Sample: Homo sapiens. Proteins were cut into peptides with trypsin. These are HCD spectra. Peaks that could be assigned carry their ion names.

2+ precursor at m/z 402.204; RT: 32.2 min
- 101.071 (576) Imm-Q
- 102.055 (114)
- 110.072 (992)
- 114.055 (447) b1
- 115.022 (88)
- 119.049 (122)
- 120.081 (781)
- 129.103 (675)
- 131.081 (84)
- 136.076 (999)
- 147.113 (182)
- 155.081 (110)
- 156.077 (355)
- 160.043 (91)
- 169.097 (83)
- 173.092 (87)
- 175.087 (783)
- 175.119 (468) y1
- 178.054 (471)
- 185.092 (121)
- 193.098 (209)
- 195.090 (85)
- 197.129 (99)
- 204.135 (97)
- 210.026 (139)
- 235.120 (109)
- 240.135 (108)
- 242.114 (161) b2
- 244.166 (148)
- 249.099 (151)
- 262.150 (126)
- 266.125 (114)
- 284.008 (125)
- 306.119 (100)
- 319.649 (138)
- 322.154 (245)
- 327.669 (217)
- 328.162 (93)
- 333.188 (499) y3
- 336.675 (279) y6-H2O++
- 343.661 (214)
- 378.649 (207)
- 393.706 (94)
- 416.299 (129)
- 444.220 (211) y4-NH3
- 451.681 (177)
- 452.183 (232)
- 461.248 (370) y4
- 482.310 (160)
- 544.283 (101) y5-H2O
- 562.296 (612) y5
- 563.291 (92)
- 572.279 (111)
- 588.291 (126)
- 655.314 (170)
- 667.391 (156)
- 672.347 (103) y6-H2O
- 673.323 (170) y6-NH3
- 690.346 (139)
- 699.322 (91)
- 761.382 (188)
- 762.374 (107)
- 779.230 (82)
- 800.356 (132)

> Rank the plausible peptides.
#1 [Acetyl]-AQTQGTR (99%)

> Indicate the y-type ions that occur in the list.
y1, y3, y4 and y5.

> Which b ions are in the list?
b1 and b2.

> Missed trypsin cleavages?
None were missed.